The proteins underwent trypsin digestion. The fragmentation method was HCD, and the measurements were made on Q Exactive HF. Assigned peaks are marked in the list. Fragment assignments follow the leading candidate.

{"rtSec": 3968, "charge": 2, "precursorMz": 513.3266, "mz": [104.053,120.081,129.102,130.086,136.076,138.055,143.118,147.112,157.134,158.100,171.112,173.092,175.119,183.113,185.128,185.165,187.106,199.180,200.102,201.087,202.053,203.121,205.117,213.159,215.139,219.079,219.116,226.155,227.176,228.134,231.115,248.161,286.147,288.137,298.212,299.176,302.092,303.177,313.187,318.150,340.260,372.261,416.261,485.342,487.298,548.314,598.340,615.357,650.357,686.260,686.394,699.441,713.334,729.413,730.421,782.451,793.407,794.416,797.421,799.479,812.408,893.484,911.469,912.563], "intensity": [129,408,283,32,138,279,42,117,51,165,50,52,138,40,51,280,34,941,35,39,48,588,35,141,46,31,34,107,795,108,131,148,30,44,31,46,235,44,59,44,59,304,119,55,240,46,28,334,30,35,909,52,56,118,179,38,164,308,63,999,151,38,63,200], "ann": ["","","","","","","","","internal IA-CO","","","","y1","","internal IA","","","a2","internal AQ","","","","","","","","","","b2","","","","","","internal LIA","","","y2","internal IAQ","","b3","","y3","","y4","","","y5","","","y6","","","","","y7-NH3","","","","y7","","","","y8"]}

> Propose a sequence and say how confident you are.
1) ILIAQAIQR, 99%